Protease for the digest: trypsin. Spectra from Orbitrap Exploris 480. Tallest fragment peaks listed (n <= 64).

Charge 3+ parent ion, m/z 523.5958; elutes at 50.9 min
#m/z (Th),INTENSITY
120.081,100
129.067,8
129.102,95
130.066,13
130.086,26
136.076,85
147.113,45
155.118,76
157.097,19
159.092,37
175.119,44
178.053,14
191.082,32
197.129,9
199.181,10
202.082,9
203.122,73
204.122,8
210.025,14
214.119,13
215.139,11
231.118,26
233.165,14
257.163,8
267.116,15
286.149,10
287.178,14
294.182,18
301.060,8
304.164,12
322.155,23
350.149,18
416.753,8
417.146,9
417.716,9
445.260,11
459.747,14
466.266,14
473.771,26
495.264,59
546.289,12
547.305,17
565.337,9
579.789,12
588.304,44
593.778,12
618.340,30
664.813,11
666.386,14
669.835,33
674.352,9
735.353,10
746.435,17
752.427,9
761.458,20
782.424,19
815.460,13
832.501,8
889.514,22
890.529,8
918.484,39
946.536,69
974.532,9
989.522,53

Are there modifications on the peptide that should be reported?
None.

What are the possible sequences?
1. VMYWAGDKAQMLR	99%

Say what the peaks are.
136.076 → imm(Y)
159.092 → imm(W)
175.119 → y1
203.122 → a2
231.118 → b2
459.747 → y8^2
495.264 → y9^2
547.305 → y4
579.789 → y10-NH3^2
588.304 → y10^2
618.340 → y5
669.835 → y11^2
735.353 → y12^2
746.435 → y6
918.484 → y8
989.522 → y9

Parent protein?
Apolipoprotein Ba (apoba, A0A8C4DSJ0), residues 703 to 715.

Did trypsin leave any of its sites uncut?
missed=1; after K8.

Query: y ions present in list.
y1, y4, y5, y6, y8, y9, y10, y11 and y12.